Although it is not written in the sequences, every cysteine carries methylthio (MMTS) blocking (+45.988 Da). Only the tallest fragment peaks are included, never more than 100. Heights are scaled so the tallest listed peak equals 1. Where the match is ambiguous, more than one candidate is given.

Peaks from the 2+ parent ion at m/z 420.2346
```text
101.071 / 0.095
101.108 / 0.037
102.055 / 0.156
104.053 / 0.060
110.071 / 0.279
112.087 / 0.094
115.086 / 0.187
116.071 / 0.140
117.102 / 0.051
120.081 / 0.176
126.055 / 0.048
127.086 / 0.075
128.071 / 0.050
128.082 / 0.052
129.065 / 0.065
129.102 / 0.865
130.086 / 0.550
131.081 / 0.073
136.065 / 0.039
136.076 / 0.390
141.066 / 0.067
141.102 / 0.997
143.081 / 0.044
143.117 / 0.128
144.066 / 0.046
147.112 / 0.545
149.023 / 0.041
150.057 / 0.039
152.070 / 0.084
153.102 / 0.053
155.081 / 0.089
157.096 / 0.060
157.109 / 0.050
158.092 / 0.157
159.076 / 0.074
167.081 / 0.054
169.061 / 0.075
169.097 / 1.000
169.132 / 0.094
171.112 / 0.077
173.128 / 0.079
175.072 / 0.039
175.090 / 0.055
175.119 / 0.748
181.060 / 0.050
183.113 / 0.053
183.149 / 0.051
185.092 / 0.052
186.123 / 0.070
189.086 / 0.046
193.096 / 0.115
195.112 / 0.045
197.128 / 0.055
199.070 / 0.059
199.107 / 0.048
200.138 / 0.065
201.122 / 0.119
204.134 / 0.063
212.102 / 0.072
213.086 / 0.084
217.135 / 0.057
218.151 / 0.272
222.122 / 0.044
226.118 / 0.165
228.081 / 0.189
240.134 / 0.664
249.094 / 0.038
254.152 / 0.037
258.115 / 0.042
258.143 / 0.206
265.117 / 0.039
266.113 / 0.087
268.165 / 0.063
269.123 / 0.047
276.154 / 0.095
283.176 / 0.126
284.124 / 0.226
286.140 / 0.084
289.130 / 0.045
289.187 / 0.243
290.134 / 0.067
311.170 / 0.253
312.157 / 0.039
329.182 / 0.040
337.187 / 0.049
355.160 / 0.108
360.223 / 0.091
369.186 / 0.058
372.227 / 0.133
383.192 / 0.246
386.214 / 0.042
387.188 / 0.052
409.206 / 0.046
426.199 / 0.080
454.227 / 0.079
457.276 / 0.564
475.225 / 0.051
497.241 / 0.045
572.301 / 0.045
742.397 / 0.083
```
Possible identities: {"PAVDPAAAK": "99%"}
Theoretical neutral mass: 838.4549 Da | Precursor mass error: -0.3 ppm | Matched intensity: 50% | Protein: Anamorsin (CIAPIN1, Q6FI81) | Position in protein: 188-196 | Taxon: Homo sapiens
Matched peaks: 147.11 is y1 | 218.15 is y2 | 289.19 is y3 | 360.22 is y4 | 457.28 is y5 | 572.30 is y6 | 169.10 is b2 | 268.17 is b3 | 383.19 is b4 | 129.10 is y1-18 | 130.09 is y1-17 | 200.14 is y2-18 | 201.12 is y2-17 | 141.10 is a2 | 240.13 is internal PAA | 284.12 is internal DPA | 286.14 is internal AVD | 311.17 is internal PAAA | 312.16 is internal VDP | 355.16 is internal DPAA | 101.11 is Imm-K

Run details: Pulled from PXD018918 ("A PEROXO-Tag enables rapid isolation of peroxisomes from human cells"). Biological source: Homo sapiens. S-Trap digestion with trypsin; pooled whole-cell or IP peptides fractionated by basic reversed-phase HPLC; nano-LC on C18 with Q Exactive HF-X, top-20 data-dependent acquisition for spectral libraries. Sample details: strain: HEK293T; material: whole-cell lysate; extract: none (whole-cell digest); pool: Control-PEROXO and HA-PEROXO cells combined, high pH fractionated. Peptides were generated by digestion with trypsin. MS/MS acquired on Q Exactive HF-X.